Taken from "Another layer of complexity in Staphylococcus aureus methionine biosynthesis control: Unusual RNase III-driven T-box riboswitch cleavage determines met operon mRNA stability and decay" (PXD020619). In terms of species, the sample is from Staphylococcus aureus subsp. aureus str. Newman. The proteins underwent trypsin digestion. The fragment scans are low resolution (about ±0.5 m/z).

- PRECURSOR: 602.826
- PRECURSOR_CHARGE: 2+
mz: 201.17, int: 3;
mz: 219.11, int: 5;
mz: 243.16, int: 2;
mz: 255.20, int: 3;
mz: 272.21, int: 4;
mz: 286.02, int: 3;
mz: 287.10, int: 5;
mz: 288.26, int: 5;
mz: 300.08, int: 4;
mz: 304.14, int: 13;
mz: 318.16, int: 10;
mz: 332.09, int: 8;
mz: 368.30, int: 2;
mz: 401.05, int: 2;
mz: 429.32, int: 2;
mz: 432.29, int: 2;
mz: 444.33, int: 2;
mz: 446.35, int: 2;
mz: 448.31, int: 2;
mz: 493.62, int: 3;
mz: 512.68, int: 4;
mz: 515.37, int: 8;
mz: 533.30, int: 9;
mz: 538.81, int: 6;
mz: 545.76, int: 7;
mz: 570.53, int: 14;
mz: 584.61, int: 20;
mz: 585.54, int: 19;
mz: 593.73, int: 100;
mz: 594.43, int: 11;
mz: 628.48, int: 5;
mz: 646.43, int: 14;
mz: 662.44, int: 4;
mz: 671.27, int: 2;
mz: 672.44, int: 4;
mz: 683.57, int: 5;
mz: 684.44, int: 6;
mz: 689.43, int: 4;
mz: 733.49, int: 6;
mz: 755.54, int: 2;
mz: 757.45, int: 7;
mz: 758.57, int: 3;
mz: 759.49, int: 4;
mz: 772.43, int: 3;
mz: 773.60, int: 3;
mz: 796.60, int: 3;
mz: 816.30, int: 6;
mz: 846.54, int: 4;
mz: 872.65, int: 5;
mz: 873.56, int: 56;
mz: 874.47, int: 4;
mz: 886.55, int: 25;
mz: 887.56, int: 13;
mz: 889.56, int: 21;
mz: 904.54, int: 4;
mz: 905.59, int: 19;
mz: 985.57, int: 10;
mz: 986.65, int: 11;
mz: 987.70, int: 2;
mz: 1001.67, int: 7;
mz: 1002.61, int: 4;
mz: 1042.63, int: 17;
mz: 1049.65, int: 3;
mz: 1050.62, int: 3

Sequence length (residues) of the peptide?
Number of residues: 11.

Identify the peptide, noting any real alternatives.
1. FR[+10.0083]SASSISGFK[+8.0142]	99%

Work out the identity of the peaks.
y4-NH3	429.32
a4	444.33
y4	446.35
precursor-H2O++	593.73
y6 or b6	646.43
y7	733.49
b7	759.49
b8	846.54
y9-H2O	873.56
b9-NH3	886.55
b9-NH3 13C	887.56

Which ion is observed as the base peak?
At m/z 593.73: precursor-H2O++, corresponding to the whole peptide after loss of water.

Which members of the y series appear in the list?
y4 and y7.